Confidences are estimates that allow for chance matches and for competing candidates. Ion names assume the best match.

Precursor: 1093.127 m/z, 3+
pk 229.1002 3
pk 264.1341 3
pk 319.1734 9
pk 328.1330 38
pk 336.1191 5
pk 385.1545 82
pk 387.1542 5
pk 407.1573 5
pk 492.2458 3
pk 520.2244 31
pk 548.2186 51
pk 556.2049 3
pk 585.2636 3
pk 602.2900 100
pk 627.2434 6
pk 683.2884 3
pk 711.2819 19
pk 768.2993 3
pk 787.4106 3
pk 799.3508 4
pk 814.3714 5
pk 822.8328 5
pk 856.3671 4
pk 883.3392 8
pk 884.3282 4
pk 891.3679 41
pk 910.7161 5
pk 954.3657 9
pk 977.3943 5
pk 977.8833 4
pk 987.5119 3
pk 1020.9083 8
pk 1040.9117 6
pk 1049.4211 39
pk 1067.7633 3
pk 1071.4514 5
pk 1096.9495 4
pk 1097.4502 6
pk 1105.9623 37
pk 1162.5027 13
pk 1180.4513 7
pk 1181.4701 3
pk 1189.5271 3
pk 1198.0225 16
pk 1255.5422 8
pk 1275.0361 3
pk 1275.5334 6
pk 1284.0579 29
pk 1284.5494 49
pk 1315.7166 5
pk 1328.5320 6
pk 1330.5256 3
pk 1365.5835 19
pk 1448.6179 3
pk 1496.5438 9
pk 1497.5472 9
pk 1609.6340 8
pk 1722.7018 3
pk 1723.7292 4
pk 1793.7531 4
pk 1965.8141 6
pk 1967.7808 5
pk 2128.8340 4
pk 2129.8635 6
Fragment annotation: 319.1734 [y3 +SGR] | 602.2900 [y6 +GPE] | 814.3714 [y8 +PD] | 1071.4514 [y10 +PC(+57.02)] | 1328.5320 [y12 +PC(+57.02)] | 822.8328 [y14^2 +C(+57.02)R] | 891.3679 [y15^2 +H] | 977.3943 [y17^2 +GD] | 1020.9083 [y18^2 +S] | 1049.4211 [y19^2 +G] | 1105.9623 [y20^2 +I] | 1162.5027 [y21^2 +I] | 1198.0225 [y22^2 +A] | 1255.5422 [y23^2 +D] | 1284.0579 [y24^2 +G] | 1365.5835 [y25^2 +Y] | 328.1330 [b3 +C(+39.99)LA] | 385.1545 [b4 +G] | 548.2186 [b5 +Y] | 711.2819 [b6 +Y] | 768.2993 [b7 +G] | 883.3392 [b8 +D] | 954.3657 [b9 +A] | 264.1341 [y5-H2O^2] | 585.2636 [y6-NH3] | 1040.9117 [y19-NH3^2] | 1096.9495 [y20-H2O^2] | 1097.4502 [y20-NH3^2] | 1275.0361 [y24-H2O^2] | 1275.5334 [y24-NH3^2] | 229.1002 [a2] | 520.2244 [a5] | 683.2884 [a6] | 336.1191 [internal YGD] | 407.1573 [internal YGDA] | 1284.5494 [y24^2+i]
Candidate sequences:
#1 C(+39.99)LAGYYGDAIIGSGDHC(+57.02)RPC(+57.02)PC(+57.02)PDGPESGR: moderate, 70%
Measured neutral mass: 3276.359 Da

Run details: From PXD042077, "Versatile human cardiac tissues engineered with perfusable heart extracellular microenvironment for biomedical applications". The biological source of the sample is Sus scrofa domesticus. Sample conditions: material: decellularized heart extracellular matrix hydrogel. Enzyme: trypsin. These are HCD spectra acquired on Q Exactive HF.